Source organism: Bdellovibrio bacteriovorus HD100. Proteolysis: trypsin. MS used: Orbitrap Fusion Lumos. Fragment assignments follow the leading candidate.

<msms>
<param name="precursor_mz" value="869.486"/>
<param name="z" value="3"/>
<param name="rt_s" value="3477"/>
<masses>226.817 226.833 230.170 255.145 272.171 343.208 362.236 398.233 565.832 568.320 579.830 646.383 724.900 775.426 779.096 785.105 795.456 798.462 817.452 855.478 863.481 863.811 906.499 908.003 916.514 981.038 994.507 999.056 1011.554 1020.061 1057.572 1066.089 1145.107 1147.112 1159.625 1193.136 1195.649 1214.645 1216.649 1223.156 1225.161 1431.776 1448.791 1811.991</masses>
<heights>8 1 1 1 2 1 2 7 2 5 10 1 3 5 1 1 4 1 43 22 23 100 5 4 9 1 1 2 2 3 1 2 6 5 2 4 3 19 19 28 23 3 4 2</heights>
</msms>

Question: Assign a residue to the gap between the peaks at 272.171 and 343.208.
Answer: It works out to 71.037, which fits alanine (A) (residue mass 71.037).

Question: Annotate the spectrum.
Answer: 255.145 y2-NH3, 272.171 y2, 343.208 y3, 362.236 b1, 398.233 y7++, 568.320 y5, 579.830 b9++, 646.383 b4, 724.900 y13++, 775.426 b5, 795.456 y7, 798.462 b13++, 863.481 precursor-H2O+++, 863.811 precursor-NH3+++, 906.499 b15++, 908.003 y17-NH3++, 916.514 y17++, 981.038 y18++, 994.507 y9-NH3, 1011.554 b17-NH3++, 1020.061 b17++, 1057.572 y20-NH3++, 1066.089 y20++, 1159.625 b20-NH3++, 1431.776 y13-NH3, 1448.791 y13, 1811.991 b15

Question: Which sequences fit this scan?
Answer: [TMTpro]-GNGIELGGRPINISEARPQAPR - 99%

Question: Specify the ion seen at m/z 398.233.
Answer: The signal at m/z 398.233 corresponds to y7++, namely the last 7 residues (ARPQAPR), charge 2+.